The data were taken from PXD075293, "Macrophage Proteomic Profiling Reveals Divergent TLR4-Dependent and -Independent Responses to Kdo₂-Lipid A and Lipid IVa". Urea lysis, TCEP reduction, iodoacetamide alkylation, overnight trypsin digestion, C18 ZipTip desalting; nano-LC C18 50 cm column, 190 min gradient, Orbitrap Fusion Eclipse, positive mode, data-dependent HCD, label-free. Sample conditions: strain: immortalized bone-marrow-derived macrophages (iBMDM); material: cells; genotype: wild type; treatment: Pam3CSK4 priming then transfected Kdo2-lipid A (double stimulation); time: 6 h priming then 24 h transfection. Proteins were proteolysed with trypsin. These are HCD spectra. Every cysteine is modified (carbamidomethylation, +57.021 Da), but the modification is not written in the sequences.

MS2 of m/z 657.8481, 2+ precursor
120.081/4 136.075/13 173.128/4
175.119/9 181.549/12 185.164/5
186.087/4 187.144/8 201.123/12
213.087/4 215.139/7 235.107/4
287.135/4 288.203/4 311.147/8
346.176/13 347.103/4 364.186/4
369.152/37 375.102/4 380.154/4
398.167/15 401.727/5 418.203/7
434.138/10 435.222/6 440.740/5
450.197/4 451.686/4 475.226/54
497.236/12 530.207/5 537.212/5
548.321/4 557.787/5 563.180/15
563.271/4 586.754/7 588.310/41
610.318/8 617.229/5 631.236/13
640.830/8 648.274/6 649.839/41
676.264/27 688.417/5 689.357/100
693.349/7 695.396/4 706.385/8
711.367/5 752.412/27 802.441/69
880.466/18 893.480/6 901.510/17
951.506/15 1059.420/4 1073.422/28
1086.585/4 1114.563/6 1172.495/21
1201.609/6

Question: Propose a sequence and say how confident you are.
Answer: ISYAQGFM(ox)LLR
How sure: confident, 99%

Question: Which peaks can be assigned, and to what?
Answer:
- y1, 175.119
- y2, 288.203
- y4, 548.321
- y5, 695.396
- y6, 752.412
- y7, 880.466
- y7^2+, 440.740
- y8, 951.506
- y9, 1114.563
- y9^2+, 557.787
- y10, 1201.609
- b2, 201.123
- b3, 364.186
- b4, 435.222
- b5, 563.271
- y6-64, 688.417
- b3-18, 346.176
- a2, 173.128
- immonium F, 120.081
- immonium Y, 136.075

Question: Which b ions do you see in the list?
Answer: b2, b3, b4 and b5.

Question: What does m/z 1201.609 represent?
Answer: Peak m/z 1201.609 -> y10: the last 10 residues (SYAQGFMLLR), charge 1+.